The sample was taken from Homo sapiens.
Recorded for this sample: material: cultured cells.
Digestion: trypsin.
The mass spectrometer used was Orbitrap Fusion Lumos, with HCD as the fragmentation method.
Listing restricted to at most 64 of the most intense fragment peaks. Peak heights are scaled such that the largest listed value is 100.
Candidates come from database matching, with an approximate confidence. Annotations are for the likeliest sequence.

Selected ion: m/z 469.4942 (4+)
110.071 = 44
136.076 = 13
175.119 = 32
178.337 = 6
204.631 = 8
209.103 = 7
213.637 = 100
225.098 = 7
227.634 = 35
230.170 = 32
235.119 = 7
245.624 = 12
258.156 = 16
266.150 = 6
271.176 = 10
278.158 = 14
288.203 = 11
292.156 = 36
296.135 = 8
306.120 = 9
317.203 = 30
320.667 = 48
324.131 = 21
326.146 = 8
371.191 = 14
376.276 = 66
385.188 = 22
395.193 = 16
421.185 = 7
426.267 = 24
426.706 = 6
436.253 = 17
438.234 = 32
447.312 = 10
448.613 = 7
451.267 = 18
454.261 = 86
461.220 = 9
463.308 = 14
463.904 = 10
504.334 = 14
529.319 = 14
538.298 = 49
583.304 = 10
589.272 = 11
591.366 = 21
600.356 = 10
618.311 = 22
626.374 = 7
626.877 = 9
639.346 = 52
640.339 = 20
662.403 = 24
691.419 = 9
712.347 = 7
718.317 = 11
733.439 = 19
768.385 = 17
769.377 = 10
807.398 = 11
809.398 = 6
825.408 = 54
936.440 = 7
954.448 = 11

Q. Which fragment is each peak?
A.
imm(H): 110.071
cleaved tag: 230.170
internal-PPA: 266.150
a3: 296.135
b3-H2O: 306.120
b3: 324.131
internal-TSH: 326.146
y1: 376.276
internal-PPAE: 395.193
b4: 421.185
y2: 447.312
y3: 504.334
b6: 589.272
y4: 591.366
y5: 662.403
b7: 718.317
y6: 733.439

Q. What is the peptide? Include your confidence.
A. ADHPPAEVTSHAASGAK[+229.1629] (very strong)

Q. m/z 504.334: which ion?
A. Peak m/z 504.334 -> y3: the last 3 residues (GAK), charge 1+.

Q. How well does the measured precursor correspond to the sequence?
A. The deviation from the calculated m/z of 469.4944 is -0.4 ppm.